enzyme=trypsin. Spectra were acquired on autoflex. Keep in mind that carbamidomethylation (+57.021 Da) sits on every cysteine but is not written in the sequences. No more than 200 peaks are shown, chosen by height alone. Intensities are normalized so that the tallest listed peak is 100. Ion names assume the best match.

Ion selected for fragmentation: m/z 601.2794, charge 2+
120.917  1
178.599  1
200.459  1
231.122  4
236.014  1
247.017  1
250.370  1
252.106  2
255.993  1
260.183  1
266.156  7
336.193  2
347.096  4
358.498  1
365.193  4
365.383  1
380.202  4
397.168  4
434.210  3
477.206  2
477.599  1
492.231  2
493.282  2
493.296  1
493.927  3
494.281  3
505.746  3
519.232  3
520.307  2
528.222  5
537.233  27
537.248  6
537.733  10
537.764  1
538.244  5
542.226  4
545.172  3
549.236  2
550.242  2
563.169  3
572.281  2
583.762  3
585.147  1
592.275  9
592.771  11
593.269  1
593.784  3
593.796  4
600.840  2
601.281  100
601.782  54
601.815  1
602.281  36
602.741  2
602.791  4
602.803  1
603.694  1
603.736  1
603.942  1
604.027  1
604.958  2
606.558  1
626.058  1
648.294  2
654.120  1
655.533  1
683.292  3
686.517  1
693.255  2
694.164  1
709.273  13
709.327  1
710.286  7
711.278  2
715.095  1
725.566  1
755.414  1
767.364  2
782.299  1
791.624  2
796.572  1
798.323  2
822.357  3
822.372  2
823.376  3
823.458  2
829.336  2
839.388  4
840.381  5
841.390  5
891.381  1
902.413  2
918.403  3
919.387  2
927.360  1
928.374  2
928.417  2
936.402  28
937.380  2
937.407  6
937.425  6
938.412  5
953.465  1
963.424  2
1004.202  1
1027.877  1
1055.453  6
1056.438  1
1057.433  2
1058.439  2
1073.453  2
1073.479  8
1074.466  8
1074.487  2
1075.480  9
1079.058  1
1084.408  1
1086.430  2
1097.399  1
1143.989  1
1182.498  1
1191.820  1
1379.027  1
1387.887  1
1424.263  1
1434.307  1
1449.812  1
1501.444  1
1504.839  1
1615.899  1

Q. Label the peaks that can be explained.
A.
492.231,y4
709.273,y6
822.372,y7
936.402,y8
1073.479,y9
537.233,y9++
266.156,b2
380.202,b3
493.282,b4
839.388,b7
1055.453,b9
528.222,b9++
918.403,y8-H2O
919.387,y8-NH3
1056.438,y9-NH3
822.357,b7-NH3
519.232,b9-H2O++
592.275,prec-H2O++
592.771,prec-NH3++
601.281,prec++
252.106,int(HN)
365.193,int(HNL)
537.733,y9++ M+1
593.269,prec-NH3++ M+1
601.782,prec++ M+1
602.281,prec++ M+2
937.407,y8 M+1
938.412,y8 M+2
1074.487,y9 M+1

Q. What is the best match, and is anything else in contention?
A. {"KHNLCGESEK": "99%"}